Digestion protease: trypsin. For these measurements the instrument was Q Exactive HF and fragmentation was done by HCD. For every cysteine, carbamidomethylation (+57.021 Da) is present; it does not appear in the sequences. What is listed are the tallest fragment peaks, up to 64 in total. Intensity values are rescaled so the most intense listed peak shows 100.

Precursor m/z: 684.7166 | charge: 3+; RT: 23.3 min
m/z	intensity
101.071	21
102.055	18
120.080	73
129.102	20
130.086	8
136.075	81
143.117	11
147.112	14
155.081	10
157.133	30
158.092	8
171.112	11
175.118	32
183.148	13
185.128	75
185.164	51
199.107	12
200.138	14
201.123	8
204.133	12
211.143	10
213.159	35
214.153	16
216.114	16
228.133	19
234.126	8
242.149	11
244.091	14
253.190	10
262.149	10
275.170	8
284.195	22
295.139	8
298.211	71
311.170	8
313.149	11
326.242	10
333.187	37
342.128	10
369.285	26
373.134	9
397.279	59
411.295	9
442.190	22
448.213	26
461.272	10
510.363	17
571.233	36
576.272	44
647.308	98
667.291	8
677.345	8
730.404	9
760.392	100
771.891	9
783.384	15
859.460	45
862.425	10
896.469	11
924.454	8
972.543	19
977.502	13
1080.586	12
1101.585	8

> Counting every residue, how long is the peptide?
Peptide length = 19 residues.

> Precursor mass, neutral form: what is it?
Take the m/z, subtract 1.00728, multiply what remains by 3, and you get 2051.128 Da.

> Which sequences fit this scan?
LALVIPTNEELVIAQDASR (confidence 99%)

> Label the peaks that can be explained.
101.071,imm. Q
102.055,imm. E
157.133,a2
158.092,y1-NH3
171.112,internal PT-CO
175.118,y1
183.148,internal IP-CO
185.128,b2
185.164,internal LV-CO
199.107,internal PT
211.143,internal IP
213.159,internal LV
244.091,internal NE
262.149,y2
284.195,internal ALV
295.139,internal PTN-H2O
298.211,b3
313.149,internal PTN
326.242,internal LVI
333.187,y3
369.285,a4
373.134,internal NEE
397.279,b4
442.190,internal PTNE
448.213,y4
510.363,b5
571.233,internal PTNEE
576.272,y5
647.308,y6
760.392,y7
771.891,y14 2+
859.460,y8
972.543,y9
1080.586,b10
1101.585,y10

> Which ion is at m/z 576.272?
Peak at m/z 576.272, assigned y5: the last 5 residues (QDASR), charge 1+.

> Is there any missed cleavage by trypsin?
None.